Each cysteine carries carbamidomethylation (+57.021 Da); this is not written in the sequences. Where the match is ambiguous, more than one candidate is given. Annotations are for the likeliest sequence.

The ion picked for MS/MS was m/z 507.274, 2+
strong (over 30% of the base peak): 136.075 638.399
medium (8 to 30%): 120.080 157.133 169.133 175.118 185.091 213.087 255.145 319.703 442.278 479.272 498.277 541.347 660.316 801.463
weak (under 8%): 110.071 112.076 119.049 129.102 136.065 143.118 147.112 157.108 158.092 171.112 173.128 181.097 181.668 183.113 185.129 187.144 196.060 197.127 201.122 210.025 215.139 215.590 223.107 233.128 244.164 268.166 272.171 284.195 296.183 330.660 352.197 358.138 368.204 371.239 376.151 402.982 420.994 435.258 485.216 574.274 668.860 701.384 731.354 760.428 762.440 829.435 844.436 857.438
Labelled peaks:
y(1) +R 175.118
y(2) +P 272.171
y(3) +V 371.239
y(4) +A 442.278
y(5) +V 541.347
y(6) +P 638.399
y(6)^2+ 319.703
y(7) +Y 801.463
b(2) +DP 213.087
b(3) +Y 376.151
y(1)-H2O 157.108
y(1)-NH3 158.092
y(2)-NH3 255.145
b(3)-H2O 358.138
a(2) 185.091
internal VA-CO 143.118
internal PV-CO 169.133
internal VA 171.112
internal PV 197.127
internal PVA 268.166
imm. Y 136.075
Call: DPYPVAVPR (0.99)
Elemental formula: C47H72N12O13
Monoisotopic mass: 1012.5342 Da
Explained intensity: 59%
From protein: Lysine--tRNA ligase 1 (lysS1, P9WFU9)
Location: 30-38
Protein's organism: Mycobacterium tuberculosis
Measured neutral mass: 1012.533 Da
Residues the ladder does not order: D1-P2

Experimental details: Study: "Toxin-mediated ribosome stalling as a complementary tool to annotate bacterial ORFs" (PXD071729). Sample source (organism): Mycobacterium tuberculosis H37Rv. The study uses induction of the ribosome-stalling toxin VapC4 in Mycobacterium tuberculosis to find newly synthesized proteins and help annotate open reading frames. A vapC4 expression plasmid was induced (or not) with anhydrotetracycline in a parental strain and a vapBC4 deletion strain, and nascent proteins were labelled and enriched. Proteins were proteolysed with trypsin. Mass spectrometer: Orbitrap Eclipse.